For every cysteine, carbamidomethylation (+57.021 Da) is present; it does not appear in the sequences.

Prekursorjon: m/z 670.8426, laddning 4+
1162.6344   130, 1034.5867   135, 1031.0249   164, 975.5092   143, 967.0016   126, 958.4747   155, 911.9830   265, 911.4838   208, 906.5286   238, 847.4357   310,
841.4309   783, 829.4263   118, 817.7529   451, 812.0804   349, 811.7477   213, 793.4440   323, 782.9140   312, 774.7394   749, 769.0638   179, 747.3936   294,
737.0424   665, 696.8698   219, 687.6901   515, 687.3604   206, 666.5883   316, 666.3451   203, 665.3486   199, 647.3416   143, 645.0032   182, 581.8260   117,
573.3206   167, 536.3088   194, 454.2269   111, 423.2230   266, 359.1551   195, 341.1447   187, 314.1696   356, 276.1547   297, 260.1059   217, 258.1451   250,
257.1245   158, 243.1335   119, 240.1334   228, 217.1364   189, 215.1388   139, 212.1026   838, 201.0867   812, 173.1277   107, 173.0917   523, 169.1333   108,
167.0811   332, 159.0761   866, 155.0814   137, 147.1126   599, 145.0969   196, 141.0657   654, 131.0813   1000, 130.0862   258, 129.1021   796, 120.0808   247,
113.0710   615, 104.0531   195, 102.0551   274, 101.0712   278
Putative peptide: GTAELMQQKEATTEQQLKELFEK (0.99)
Modifications: none
Chemical formula: C115H190N30O41S
Theoretical neutral mass: 2679.3425 Da
Explained intensity: 82%
Bonds covered: 19 of 22
Taxon: Homo sapiens
Neutral mass: 2679.341 Da
Order taken from the database: G1-T2, M6-Q7, T13-E14
Identified fragments: 147.1126: y1, 276.1547: y2, 423.2230: y3, 536.3088: y4, 665.3486: y5, 793.4440: y6, 906.5286: y7, 1034.5867: y8, 1162.6344: y9, 581.8260: y9++, 696.8698: y11++, 747.3936: y12++, 782.9140: y13++, 847.4357: y14++, 911.4838: y15++, 975.5092: y16++, 737.0424: y18+++, 774.7394: y19+++, 817.7529: y20+++, 841.4309: y21+++, 159.0761: b2, 359.1551: b4, 129.1021: y1-H2O, 130.0862: y1-NH3, 258.1451: y2-H2O, 647.3416: y5-H2O, 967.0016: y16-NH3++, 1031.0249: y17-NH3++, 141.0657: b2-H2O, 212.1026: b3-H2O, 341.1447: b4-H2O, 454.2269: b5-H2O, 131.0813: a2, 666.3451: precursor-H2O++++, 666.5883: precursor-NH3++++, 145.0969: int TA-CO, 155.0814: int TA-H2O, 173.0917: int TA, 201.0867: int AE, 215.1388: int EL-CO, 243.1335: int EL, 257.1245: int QQ, 260.1059: int MQ, 314.1696: int AEL, 101.0712: Q immonium, 102.0551: E immonium, 104.0531: M immonium, 120.0808: F immonium, 911.9830: y15++ isotope

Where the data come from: Species: Homo sapiens. The protein sample was treated with trypsin for digestion. Peptides were fragmented with HCD.